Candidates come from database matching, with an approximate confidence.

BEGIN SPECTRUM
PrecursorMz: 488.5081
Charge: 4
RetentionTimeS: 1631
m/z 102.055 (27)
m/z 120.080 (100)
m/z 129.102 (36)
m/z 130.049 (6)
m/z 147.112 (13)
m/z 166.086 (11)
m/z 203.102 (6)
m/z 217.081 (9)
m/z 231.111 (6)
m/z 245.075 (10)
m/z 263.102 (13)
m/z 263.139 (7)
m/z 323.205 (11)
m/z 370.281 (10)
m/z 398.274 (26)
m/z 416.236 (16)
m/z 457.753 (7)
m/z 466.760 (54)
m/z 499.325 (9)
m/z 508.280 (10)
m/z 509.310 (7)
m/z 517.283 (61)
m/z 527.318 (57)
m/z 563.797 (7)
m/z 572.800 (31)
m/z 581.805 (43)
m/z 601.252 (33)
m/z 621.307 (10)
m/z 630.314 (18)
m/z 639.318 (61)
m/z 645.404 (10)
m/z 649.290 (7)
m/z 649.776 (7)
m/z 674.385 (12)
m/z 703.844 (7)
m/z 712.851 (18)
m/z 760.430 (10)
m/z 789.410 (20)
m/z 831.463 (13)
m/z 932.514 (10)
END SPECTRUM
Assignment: KLGVEFDETTADDRKVK, secure
Modifications: none
Formula: C84H139N23O30
Error: -1.3 ppm
Cleavages seen: 10 of 16
Protein match: Fatty acid-binding protein, heart (FABP3, P05413)
Protein positions: 66-82
Organism: Homo sapiens
Residues the ladder does not order: K1-V4, D13-V16
Fragment annotation: imm E = 102.06; imm F = 120.08; y1-18 = 129.10; y1 = 147.11; int(TT) = 203.10; int(DE-28) = 217.08; int(DE) = 245.08; int(FD) = 263.10; y5^2 = 323.21; a4 = 370.28; b4 = 398.27; y7^2 = 416.24; y8-18^2 = 457.75; y8^2 = 466.76; a5 = 499.33; y9-18^2 = 508.28; b5-18 = 509.31; y9^2 = 517.28; b5 = 527.32; y10-18^2 = 572.80; y10^2 = 581.81; y11-18^2 = 630.31; y11^2 = 639.32; y5 = 645.40; b6 = 674.39; y12-18^2 = 703.84; y12^2 = 712.85; y6 = 760.43; b7 = 789.41; y7 = 831.46; y8 = 932.51

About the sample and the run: The material is from Homo sapiens. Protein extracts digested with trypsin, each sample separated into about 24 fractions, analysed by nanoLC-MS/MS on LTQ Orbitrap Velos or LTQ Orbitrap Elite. Fragment ions were generated by HCD.